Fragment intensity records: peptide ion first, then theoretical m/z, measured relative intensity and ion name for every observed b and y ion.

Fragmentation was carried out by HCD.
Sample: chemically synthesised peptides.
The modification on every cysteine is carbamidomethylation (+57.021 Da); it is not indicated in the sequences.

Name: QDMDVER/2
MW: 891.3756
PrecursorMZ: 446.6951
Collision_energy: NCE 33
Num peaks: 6
175.119 73 y1
244.093 47 b2
304.162 94 y2
403.230 37 y3
518.257 49 y4
649.297 100 y5

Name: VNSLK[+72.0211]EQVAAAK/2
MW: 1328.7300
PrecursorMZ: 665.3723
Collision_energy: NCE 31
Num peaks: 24
147.113 46 y1
214.119 83 b2
218.150 36 y2
289.187 33 y3
294.179 3 y6²⁺
301.151 72 b3
360.224 42 y4
372.200 9 b6²⁺
414.235 12 b4
436.230 2 b7²⁺
458.759 27 y8²⁺
459.293 21 y5
515.301 21 y9²⁺
587.351 32 y6
614.351 1 b5
615.838 1 y11²⁺
716.394 90 y7
743.393 5 b6
871.452 1 b7
916.510 100 y8
970.520 4 b8
1029.594 18 y9
1116.626 67 y10
1230.669 6 y11

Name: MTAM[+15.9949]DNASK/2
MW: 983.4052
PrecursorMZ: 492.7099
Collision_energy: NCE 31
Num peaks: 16
147.113 9 y1
233.095 35 b2
234.145 15 y2
304.133 2 b3
305.182 6 y3
341.147 8 y6²⁺
376.666 21 y7²⁺
419.225 20 y4
427.190 11 y8²⁺
534.252 47 y5
566.195 1 b5
680.238 2 b6
681.287 35 y6
751.275 1 b7
752.324 100 y7
853.372 68 y8

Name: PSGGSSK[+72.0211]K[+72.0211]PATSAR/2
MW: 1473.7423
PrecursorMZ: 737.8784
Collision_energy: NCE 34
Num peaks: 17
175.119 35 y1
185.092 15 b2
242.114 5 b3
299.135 7 b4
333.188 6 y3
386.167 6 b5
434.236 6 y4
602.326 100 y6
615.304 19 b12²⁺
802.442 30 y7
873.431 5 b8
1002.558 15 y8
1089.590 18 y9
1176.622 11 y10
1233.643 10 y11
1290.665 23 y12
1377.697 31 y13

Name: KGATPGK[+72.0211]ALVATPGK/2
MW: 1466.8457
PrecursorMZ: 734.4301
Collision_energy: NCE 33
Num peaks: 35
147.113 14 y1
186.124 5 b2
204.134 16 y2
257.161 3 b3
301.187 100 y3
356.703 1 b7²⁺
358.208 15 b4
392.222 5 b8²⁺
402.235 15 y4
448.764 5 b9²⁺
455.261 4 b5
473.272 7 y5
498.298 4 b10²⁺
512.283 2 b6
533.816 2 b11²⁺
555.830 5 y11²⁺
572.340 4 y6
584.340 1 b12²⁺
661.377 1 b14²⁺
670.383 1 y14²⁺
685.424 3 y7
712.399 7 b7
756.461 3 y8
783.436 11 b8
896.520 17 b9
956.578 1 y9
995.588 16 b10
1013.599 3 y10
1066.625 18 b11
1110.652 30 y11
1167.673 37 b12
1211.699 3 y12
1282.737 1 y13
1321.747 2 b14
1339.758 6 y14

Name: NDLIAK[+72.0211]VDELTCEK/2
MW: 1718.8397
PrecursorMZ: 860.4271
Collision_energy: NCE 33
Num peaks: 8
147.113 29 y1
230.077 58 b2
276.155 4 y2
343.161 100 b3
456.245 10 b4
527.282 4 b5
537.234 5 y4
722.853 4 b12²⁺